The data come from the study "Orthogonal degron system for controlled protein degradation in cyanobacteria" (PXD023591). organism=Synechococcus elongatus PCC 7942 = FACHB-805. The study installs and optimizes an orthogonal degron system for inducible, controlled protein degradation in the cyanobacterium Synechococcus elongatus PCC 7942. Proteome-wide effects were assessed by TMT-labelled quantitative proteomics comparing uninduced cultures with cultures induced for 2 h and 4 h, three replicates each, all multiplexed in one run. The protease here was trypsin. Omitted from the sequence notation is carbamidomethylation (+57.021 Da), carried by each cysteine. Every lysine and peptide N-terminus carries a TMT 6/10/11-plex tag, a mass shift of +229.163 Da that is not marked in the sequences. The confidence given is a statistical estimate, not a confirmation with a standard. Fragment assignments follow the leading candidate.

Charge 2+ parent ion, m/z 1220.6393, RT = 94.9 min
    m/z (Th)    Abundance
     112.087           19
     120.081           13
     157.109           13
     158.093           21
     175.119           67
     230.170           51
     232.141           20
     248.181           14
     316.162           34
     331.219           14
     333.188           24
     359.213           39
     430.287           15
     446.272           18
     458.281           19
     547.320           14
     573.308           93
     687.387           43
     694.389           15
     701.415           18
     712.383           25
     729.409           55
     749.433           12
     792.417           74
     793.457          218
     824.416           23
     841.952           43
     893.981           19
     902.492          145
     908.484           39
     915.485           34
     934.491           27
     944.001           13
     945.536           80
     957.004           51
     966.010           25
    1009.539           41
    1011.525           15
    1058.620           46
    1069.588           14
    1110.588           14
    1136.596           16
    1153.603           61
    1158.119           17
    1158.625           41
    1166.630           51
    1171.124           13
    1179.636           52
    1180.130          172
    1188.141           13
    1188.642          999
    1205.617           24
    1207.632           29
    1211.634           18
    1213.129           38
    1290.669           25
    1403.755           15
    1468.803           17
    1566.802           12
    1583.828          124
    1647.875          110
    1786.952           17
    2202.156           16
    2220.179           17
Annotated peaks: 112.087 [Imm-R-NH3], 120.081 [Imm-F], 157.109 [y1-H2O], 158.093 [y1-NH3], 175.119 [y1], 230.170 [intact tag], 232.141 [y2], 316.162 [y3-NH3], 331.219 [a1], 333.188 [y3], 359.213 [b1], 430.287 [a2], 446.272 [y4], 458.281 [b2], 547.320 [y5], 573.308 [b3], 694.389 [y6], 701.415 [a4], 712.383 [b4-NH3], 729.409 [b4], 793.457 [y7], 824.416 [b12 2+], 902.492 [y16-CH4SO 2+], 908.484 [y8], 934.491 [y16 2+], 1069.588 [b7-NH3], 1136.596 [y10], 1188.642 [precursor-CH4SO 2+], 1207.632 [y11], 1211.634 [precursor-H2O 2+], 1290.669 [y12-CH4SO], 1403.755 [b10], 1468.803 [b11-CH4SO], 1583.828 [b12-CH4SO], 1647.875 [y15-CH4SO], 2202.156 [b18-CH4SO]
Candidate: EVDRPFLM[Oxidation]AVEDVFTITGR (prob. 0.99)
Modified residues: oxidation on M8; Chemical formula: C106[13C]4H175N26[15N]O33S; Explained intensity: 70%; Organism: Synechococcus elongatus